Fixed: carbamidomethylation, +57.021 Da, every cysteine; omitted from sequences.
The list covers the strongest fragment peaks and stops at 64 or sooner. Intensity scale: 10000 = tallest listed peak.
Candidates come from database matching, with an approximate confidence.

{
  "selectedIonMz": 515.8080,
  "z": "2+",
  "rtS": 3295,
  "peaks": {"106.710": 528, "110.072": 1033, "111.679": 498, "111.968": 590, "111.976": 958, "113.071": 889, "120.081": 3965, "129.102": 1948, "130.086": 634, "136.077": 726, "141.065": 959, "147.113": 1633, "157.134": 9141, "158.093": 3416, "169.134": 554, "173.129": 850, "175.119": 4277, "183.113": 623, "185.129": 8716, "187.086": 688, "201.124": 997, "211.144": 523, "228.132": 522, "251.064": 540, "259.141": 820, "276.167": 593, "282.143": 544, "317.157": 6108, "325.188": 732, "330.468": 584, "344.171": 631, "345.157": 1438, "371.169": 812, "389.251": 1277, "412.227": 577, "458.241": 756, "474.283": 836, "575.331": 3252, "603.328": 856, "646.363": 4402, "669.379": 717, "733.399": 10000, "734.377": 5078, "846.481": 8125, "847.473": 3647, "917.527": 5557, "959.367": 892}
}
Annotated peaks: 175.119 y1 +R | 276.167 y2 +T | 389.251 y3 +L | 575.331 y4 +W | 646.363 y5 +A | 733.399 y6 +S | 846.481 y7 +L | 917.527 y8 +A | 185.129 b2 +IA | 158.093 y1-NH3 | 259.141 y2-NH3 | 157.134 a2 | 173.129 int. LS-CO | 183.113 int. LS-H2O | 201.124 int. LS | 345.157 int. SAW | 458.241 int. LSAW
Sequences that fit:
  IALSAWLTR - 99%
PTMs: none | Calculated monoisotopic mass: 1029.5971 Da | Precursor mass error: +4.2 ppm | Cleavages seen: 8 of 8 | Source protein: peptidoglycan glycosyltransferase (TPE_2231, S5ZWE5) | Position in protein: 269-277 | Measured neutral mass: 1029.601 Da | Residues whose order the peaks leave open: none

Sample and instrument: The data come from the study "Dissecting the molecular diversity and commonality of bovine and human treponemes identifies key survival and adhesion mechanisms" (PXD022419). Protease for the digest: trypsin. Source instrument: Q Exactive.